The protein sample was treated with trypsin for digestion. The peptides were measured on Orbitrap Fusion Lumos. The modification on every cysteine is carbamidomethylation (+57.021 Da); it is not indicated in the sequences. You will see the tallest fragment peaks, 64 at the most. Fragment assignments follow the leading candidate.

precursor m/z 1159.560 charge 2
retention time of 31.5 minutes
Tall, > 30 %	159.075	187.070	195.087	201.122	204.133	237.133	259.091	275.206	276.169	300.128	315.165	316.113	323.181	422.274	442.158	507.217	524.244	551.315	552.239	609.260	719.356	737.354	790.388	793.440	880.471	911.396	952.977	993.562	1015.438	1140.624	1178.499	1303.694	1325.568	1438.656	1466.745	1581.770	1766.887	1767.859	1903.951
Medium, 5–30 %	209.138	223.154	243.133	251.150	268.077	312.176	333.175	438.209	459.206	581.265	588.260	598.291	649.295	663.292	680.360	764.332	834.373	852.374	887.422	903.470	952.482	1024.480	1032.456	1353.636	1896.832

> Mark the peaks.
275.206 -> y2, 422.274 -> y3, 551.315 -> y4, 680.360 -> y5, 793.440 -> y6, 880.471 -> y7, 993.562 -> y8, 1140.624 -> y9, 1303.694 -> y10, 1466.745 -> y11, 1581.770 -> y12, 1766.887 -> y14, 1903.951 -> y15, 952.482 -> y15 2+, 187.070 -> b2, 316.113 -> b3, 552.239 -> b5, 609.260 -> b6, 737.354 -> b7, 852.374 -> b8, 1015.438 -> b9, 1178.499 -> b10, 1325.568 -> b11, 663.292 -> b11 2+, 1438.656 -> b12, 1896.832 -> b16, 834.373 -> b8-H2O, 159.075 -> a2, 524.244 -> a5, 581.265 -> a6, 195.087 -> internal HG, 201.122 -> internal IS, 209.138 -> internal VH-CO, 237.133 -> internal VH, 243.133 -> internal LE, 259.091 -> internal EE, 276.169 -> internal FK, 323.181 -> internal HGK, 438.209 -> internal HGKD, 442.158 -> internal DYY, 459.206 -> internal SLEE, 952.977 -> y15 2+ isotope

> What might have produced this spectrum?
1. GEEVHGKDYYFISLEEFKK (99%)